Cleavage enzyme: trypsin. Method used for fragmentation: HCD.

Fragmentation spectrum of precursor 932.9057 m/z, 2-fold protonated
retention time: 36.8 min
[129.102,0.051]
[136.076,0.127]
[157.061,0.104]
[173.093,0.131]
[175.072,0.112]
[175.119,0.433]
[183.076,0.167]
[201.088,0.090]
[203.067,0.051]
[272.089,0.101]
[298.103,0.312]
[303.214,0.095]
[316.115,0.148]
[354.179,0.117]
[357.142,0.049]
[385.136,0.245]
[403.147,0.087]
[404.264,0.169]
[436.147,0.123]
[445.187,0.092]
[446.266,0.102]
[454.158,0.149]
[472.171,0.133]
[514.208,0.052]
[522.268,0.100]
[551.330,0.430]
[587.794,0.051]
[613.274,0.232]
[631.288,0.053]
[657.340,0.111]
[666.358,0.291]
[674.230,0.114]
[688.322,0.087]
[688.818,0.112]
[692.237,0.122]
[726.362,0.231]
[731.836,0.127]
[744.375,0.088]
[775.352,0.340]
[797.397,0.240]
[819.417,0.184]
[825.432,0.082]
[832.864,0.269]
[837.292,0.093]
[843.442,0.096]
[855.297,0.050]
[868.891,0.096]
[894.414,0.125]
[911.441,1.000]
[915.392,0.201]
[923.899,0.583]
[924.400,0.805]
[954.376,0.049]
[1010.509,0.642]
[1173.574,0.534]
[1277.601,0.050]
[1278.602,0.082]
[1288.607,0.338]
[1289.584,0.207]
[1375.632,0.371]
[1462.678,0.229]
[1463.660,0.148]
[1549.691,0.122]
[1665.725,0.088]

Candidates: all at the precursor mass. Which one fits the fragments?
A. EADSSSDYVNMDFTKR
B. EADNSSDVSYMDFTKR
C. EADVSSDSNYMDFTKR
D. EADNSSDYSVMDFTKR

A. The counts of b and y ions that match are 23 for A, 12 for B, 11 for C and 12 for D.

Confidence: very high, 99%
Ions assigned: 136.076 immonium Y; 157.061 SS-H2O internal; 173.093 a2; 175.072 SS internal; 175.119 y1; 183.076 b2-H2O; 201.088 b2; 203.067 DS internal; 298.103 b3-H2O; 303.214 y2; 316.115 b3; 385.136 b4-H2O; 403.147 b4; 404.264 y3; 472.171 b5-H2O; 551.330 y4; 666.358 y5; 674.230 b7-H2O; 688.322 y11++; 688.818 y11++ iso1; 692.237 b7; 731.836 y12++; 775.352 y13++; 797.397 y6; 832.864 y14++; 837.292 b8-H2O; 855.297 b8; 894.414 y7-NH3; 911.441 y7; 923.899 precursor-H2O++; 924.400 precursor-NH3++; 954.376 b9; 1010.509 y8; 1173.574 y9; 1288.607 y10; 1375.632 y11; 1462.678 y12; 1549.691 y13